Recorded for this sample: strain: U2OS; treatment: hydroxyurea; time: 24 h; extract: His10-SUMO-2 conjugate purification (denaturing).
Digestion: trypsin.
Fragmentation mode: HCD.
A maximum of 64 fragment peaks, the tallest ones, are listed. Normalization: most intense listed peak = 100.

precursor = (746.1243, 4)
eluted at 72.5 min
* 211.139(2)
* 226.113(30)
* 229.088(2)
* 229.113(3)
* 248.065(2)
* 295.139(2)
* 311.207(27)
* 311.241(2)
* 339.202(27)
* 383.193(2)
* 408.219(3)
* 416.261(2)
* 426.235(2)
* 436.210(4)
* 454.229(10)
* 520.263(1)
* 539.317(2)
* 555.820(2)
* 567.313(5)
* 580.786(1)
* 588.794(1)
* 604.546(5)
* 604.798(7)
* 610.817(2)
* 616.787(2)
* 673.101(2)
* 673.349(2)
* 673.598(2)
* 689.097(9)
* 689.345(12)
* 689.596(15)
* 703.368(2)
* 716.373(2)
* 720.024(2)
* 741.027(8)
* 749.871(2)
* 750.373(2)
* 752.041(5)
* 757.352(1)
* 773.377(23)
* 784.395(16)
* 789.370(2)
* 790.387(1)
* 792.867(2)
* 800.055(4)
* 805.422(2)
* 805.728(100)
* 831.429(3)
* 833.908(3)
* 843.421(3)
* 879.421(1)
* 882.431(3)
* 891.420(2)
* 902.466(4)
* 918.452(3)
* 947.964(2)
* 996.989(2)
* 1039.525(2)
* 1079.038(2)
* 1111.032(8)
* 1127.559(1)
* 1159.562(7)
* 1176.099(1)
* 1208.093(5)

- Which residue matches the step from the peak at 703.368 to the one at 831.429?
  The distance between the peaks is 128.061, which fits the residue mass of glutamine (Q), 128.059.

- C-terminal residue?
  Arginine [R].

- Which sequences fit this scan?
  DLPGAIPPPMSAAHQLQAM(ox)HAQSAELQR
Est. probability: 98%

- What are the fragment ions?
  {"LPGA internal": 339.202, "b4+": 383.193, "y3+": 416.261, "a5+": 426.235, "b5+": 454.229, "y9++": 520.263, "a6+": 539.317, "b6+": 567.313, "y26++++": 689.097, "y26++++ iso1": 689.345, "y26++++ iso2": 689.596, "y6+": 703.368, "y20+++": 741.027, "y13++": 749.871, "y13++ iso1": 750.373, "y21+++": 773.377, "b16-NH3++": 790.387, "y22+++": 805.728, "y7+": 831.429, "y23+++": 843.421, "y15++": 882.431, "y8+": 902.466, "y26+++": 918.452, "y18++": 996.989, "y9+": 1039.525, "y20-CH4SO++": 1079.038, "y20++": 1111.032, "y21-CH4SO++": 1127.559, "y21++": 1159.562, "y22++": 1208.093}